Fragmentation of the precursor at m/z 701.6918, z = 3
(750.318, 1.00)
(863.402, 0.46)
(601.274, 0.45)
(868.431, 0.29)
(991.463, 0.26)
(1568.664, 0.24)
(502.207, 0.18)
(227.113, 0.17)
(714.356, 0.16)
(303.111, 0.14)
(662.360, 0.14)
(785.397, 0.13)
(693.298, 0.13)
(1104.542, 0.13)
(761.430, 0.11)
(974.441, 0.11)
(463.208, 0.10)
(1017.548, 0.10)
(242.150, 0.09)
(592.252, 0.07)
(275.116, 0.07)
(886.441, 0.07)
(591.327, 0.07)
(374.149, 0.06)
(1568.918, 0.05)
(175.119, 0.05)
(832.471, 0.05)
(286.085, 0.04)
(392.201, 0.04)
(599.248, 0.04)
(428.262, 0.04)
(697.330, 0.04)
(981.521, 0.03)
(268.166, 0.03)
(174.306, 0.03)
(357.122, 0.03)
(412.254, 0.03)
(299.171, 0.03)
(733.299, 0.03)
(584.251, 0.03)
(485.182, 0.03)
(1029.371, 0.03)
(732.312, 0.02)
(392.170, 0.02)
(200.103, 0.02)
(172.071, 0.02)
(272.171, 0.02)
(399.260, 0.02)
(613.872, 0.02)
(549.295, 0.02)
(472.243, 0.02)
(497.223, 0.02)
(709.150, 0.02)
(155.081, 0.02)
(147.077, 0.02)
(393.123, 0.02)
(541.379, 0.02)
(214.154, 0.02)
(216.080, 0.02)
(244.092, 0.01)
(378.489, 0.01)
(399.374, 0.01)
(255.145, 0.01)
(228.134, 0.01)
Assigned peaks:
y1 +R: 175.12
y3 +C[Carbamidomethyl]Q: 463.21
y4 +E: 592.25
y5 +T: 693.30
y6 +G: 750.32
y7 +L: 863.40
y8 +Q: 991.46
y9 +L: 1104.54
b1 +[Carbamidomethyl]-N: 172.07
b2 +M: 303.11
b3 +A: 374.15
b4 +Q: 502.21
b5 +V: 601.27
b6 +L: 714.36
b7 +A: 785.40
b8 +T: 886.44
y6-18: 732.31
y8-17: 974.44
b2-17: 286.09
b3-17: 357.12
b4-17: 485.18
b5-17: 584.25
b6-17: 697.33
b8-18: 868.43
b9-18: 981.52
a2: 275.12
internal AQ: 200.10
internal LQ-28: 214.15
internal QV: 228.13
internal LQ: 242.15
internal AQV: 299.17
internal LATL: 399.26
internal AQVL: 412.25
Interpretation: [Carbamidomethyl]-NMAQVLATLLQLGTEC[Carbamidomethyl]QR [0.85]
Modifications: carbamidomethylation on the N-terminus and carbamidomethylation on C16
Monoisotopic mass: 2102.0612 Da
Share of listed intensity explained: 75%
Protein: Calponin (A0A3Q0KL35)
Protein positions: 127-144
Species: Schistosoma mansoni
Observed mass: 2102.054 Da
Stretches of unproven order: C16-Q17

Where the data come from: Sample: Schistosoma mansoni. Sample conditions: material: esophageal fragment of adult worm; time: adult, 45 days after mouse infection. Proteolysis was carried out with trypsin. The instrument was Q Exactive HF.